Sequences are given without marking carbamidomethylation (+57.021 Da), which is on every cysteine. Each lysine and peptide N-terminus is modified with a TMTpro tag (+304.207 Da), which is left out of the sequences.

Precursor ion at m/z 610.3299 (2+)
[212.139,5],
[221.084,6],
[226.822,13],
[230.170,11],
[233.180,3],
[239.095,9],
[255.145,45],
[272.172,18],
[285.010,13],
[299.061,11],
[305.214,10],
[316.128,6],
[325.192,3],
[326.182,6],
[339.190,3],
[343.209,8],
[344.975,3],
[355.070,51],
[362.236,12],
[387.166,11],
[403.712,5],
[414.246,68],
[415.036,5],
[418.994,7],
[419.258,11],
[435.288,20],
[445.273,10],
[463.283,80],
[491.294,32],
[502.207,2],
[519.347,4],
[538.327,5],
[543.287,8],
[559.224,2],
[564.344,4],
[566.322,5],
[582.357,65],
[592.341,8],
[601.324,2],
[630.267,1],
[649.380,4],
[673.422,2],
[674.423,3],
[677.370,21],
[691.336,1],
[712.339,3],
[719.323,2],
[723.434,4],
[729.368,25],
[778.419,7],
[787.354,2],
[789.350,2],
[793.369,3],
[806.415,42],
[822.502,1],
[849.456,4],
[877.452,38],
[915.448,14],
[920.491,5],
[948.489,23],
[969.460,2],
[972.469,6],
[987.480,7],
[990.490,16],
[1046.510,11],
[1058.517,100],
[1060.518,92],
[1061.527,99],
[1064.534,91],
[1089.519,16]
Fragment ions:
mz,ion
272.17,y2+ +PR
343.21,y3+ +A
414.25,y4+ +A
543.29,y5+ +E
729.37,y6+ +W
491.29,b1+ +W
677.37,b2+ +W
806.42,b3+ +E
877.45,b4+ +A
948.49,b5+ +A
255.15,y2-NH3+
326.18,y3-NH3+
712.34,y6-NH3+
649.38,a2+
778.42,a3+
849.46,a4+
920.49,a5+
601.32,parent-H2O++
387.17,internal-WEA
305.21,whole tag
Candidates: {"WWEAAPR": "99%"}
PTMs: only the fixed ones | Elemental formula: C52[13C]7H83N13[15N]2O13 | Calculated monoisotopic mass: 1218.6470 Da | Mass error: -1.5 ppm | Source protein: ABC-type transporter involved in lipoprotein release (lolE, Q6MIL7) | Residues: 132-138 | Observed mass: 1218.645 Da | Stretches of unproven order: P6-R7

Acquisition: Species sampled: Bdellovibrio bacteriovorus HD100. Sample details: strain: HD100 and K-12 MG1655; material: cell pellet; genotype: wild type; medium: Ca/HEPES buffer. Digest: trypsin. Instrument = Orbitrap Fusion Lumos.